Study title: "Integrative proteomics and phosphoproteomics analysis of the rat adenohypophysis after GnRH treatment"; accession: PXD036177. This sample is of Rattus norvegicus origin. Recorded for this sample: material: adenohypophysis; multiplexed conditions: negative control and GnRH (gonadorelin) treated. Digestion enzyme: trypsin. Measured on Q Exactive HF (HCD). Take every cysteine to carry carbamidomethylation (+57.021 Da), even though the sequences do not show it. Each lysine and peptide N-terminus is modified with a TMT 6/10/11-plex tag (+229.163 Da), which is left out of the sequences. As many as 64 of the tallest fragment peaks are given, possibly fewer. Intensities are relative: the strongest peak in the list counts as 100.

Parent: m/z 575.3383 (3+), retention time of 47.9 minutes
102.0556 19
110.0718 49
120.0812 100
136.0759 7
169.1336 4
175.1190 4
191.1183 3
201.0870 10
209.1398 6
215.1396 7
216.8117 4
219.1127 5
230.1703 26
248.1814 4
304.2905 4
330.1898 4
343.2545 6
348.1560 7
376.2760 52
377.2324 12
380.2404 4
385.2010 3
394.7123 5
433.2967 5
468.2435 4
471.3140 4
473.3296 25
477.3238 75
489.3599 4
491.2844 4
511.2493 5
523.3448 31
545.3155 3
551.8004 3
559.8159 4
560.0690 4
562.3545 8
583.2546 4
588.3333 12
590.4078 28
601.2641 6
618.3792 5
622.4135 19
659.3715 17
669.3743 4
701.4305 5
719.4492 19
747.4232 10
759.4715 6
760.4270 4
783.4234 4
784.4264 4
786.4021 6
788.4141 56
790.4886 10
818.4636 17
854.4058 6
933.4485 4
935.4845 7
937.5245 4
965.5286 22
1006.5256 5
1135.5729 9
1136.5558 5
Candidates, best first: {"IQFEAFHVFK": "99%"}
PTMs: only the fixed ones; Theoretical neutral mass: 1722.9863 Da; Mass error: +3.9 ppm; Matched intensity: 46%; Bonds covered: 9 of 9; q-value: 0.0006; Termini: one end was not made by the enzyme; Order taken from the database: none
Explained peaks: 376.28 -> y1, 523.34 -> y2, 622.41 -> y3, 759.47 -> y4, 380.24 -> y4++, 343.25 -> b1, 471.31 -> b2, 618.38 -> b3, 747.42 -> b4, 818.46 -> b5, 965.53 -> b6, 551.80 -> b7++, 348.16 -> internal-FEA, 102.06 -> Imm-E, 110.07 -> Imm-H, 120.08 -> Imm-F, 230.17 -> whole tag